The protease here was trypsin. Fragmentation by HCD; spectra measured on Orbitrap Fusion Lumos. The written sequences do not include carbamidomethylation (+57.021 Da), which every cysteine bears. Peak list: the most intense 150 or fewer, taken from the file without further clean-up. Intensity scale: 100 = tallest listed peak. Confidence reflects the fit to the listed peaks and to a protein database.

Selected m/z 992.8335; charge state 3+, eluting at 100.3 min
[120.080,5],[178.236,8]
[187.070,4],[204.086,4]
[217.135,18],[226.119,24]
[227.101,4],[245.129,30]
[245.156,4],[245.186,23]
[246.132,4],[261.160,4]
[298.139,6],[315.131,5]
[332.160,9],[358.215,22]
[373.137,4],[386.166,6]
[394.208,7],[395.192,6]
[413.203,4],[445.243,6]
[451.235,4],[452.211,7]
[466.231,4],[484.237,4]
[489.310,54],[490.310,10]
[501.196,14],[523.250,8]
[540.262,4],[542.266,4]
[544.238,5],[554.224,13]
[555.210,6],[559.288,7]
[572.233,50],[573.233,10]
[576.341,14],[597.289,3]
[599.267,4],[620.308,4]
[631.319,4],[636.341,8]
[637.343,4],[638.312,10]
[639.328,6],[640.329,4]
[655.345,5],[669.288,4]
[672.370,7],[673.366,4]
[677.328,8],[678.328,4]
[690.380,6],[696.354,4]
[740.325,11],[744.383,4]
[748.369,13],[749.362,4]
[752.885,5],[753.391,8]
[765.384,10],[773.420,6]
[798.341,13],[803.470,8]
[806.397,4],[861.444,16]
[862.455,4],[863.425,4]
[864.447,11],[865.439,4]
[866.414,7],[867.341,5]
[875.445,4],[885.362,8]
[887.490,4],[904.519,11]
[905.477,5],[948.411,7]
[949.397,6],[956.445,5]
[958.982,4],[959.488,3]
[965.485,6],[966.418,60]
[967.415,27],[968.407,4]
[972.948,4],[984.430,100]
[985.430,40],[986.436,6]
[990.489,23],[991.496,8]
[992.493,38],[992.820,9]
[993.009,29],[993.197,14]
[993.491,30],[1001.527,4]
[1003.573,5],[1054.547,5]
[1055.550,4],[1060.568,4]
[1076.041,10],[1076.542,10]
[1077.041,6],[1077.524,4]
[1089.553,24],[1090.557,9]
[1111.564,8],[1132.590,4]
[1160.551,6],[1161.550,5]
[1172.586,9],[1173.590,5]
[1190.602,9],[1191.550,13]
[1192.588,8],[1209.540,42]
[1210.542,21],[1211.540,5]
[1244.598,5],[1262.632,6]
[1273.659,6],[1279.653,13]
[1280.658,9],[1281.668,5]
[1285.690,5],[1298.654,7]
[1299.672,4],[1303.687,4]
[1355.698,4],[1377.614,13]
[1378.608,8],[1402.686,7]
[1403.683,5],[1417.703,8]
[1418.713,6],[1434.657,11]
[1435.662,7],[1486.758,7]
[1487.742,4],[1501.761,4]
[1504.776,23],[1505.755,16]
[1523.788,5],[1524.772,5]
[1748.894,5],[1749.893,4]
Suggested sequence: ADGEQAPESVPQPAGPEALEVTLNSPFLL (prob. 0.99)
Formula: C132H206N32O46; Intensity explained: 48%; Cleavages seen: 15 of 28; Measured neutral mass: 2975.479 Da
Peak assignments:
120.080: imm. F
187.070: b2+
217.135: internal-PF-CO
226.119: internal-PQ
245.129: internal-PF
245.186: y2+
246.132: internal-PF 13C
261.160: internal-FL
298.139: internal-APE
315.131: internal-GEQ
332.160: internal-SPF
358.215: internal-PFL
373.137: b4+
386.166: internal-GEQA
394.208: internal-PQPA
413.203: internal-PESV
445.243: internal-SPFL
451.235: internal-PQPAG
489.310: y4+
490.310: y4+ 13C
501.196: b5+
523.250: internal-PAGPEA
544.238: a6+
554.224: b6-H2O+
555.210: b6-NH3+
572.233: b6+
573.233: b6+ 13C
576.341: y5+
669.288: b7+
672.370: y6-H2O+
690.380: y6+
803.470: y7+
867.341: b9-H2O+
885.362: b9+
887.490: y8-NH3+
904.519: y8+
966.418: b10-H2O+
967.415: b10-H2O+ 13C
984.430: b10+
985.430: b10+ 13C
986.436: b10+ 13C2
1209.540: b12+
1210.542: b12+ 13C
1211.540: b12+ 13C2
1434.657: b15+
1435.662: b15+ 13C